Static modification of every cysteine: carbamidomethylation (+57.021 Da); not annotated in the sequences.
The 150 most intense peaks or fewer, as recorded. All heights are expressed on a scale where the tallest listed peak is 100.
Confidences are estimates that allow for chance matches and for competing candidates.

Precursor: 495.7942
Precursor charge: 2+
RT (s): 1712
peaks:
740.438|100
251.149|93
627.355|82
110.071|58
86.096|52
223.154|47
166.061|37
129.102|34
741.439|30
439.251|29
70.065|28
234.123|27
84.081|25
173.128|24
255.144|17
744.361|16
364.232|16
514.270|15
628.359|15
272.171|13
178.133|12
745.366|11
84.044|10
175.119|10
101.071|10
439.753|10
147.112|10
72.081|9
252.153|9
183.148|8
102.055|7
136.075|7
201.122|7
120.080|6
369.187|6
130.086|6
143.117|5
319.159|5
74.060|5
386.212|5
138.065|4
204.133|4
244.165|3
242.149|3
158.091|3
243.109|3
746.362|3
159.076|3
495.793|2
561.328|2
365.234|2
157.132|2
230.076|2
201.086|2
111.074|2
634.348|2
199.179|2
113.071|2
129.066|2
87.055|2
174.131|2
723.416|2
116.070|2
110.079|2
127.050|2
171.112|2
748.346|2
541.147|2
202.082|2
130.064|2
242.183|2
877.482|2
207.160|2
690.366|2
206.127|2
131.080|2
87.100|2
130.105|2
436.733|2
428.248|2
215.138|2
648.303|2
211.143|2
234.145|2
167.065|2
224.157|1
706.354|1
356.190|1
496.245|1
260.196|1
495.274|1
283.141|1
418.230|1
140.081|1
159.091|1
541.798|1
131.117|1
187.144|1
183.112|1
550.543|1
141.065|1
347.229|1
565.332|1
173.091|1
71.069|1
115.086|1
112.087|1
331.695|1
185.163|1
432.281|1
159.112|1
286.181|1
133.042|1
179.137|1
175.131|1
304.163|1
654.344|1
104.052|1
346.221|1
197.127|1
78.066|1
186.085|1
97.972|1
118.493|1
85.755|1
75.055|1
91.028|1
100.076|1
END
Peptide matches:
1. LHIIQNPR (prob. 0.99)
Theoretical neutral mass: 989.5770 Da
Precursor error: -3.2 ppm
Intensity explained: 64%
Bond coverage: 7 of 7
Protein match: PLXNA (MEDL_1020, A0A8S3PQ76)
Protein positions: 631-638
Protein's organism: Mytilus edulis
Order taken from the database: none
Marked peaks: y6 at 740.438, b2 at 251.149, y5 at 627.355, H immonium at 110.071, L/I immonium at 86.096, a2 at 223.154, y6 isotope at 741.439, y7^2+ at 439.251, P immonium at 70.065, y2-NH3 at 255.144, b3 at 364.232, y4 at 514.270, y5 isotope at 628.359, y2 at 272.171, Q-NH3 immonium at 84.044, y1 at 175.119, Q immonium at 101.071, y7^2+ isotope at 439.753, b2 isotope at 252.153, y3-NH3 at 369.187, y3 at 386.212, internal IQ at 242.149, y1-NH3 at 158.091, internal QN at 243.109, precursor^2+ at 495.793, b3 isotope at 365.234, H immonium isotope at 111.074, N immonium at 87.055, y6-NH3 at 723.416, L/I immonium isotope at 87.100, a2 isotope at 224.157, internal IQN at 356.190, P immonium isotope at 71.069, R-NH3 immonium at 112.087, b3-H2O at 346.221

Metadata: Organism of origin: Mytilus edulis. Sample details: material: digestive gland mitochondria; extract: phosphoprotein enrichment; treatment: hypoxia-reoxygenation (10 min anoxia, 15 min reoxygenation). The proteins had been digested by trypsin. Run on Q Exactive.